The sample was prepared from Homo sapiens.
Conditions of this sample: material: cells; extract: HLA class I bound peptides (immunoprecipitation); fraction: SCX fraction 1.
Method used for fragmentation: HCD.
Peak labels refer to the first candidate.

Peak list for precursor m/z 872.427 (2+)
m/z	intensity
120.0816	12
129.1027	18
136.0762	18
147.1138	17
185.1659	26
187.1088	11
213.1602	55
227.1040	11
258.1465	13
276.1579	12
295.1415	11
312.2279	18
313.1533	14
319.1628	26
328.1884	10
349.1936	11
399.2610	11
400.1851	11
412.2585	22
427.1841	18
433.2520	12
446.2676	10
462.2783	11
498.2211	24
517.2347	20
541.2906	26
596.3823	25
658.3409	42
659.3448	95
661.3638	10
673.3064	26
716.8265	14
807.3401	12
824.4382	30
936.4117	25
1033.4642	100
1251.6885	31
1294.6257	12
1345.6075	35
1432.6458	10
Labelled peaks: 129.1027 y1-H2O | 147.1138 y1 | 185.1659 a2 | 187.1088 internal VS | 213.1602 b2 | 258.1465 y2-H2O | 276.1579 y2 | 295.1415 internal PTN-H2O | 312.2279 b3 | 313.1533 internal PTN | 399.2610 b4 | 400.1851 internal SPTN | 517.2347 y10 2+ | 673.3064 y13 2+ | 716.8265 y14 2+ | 936.4117 y9 | 1033.4642 y10 | 1345.6075 y13 | 1432.6458 y14
Putative peptide: VLVSPTNPPGATSSC(+57.02)Q(+0.98)K (90%)
Modifications: carbamidomethylation on C15 and deamidation on Q16 | Chemical formula: C73H122N20O27S | Calculated mass: 1742.8509 Da | Explained intensity: 49% | Protein: General vesicular transport factor p115 (USO1, O60763) | Protein positions: 289-305 | Taxon: Homo sapiens | Residues the ladder does not order: V1-L2, P5-N7, P9-C15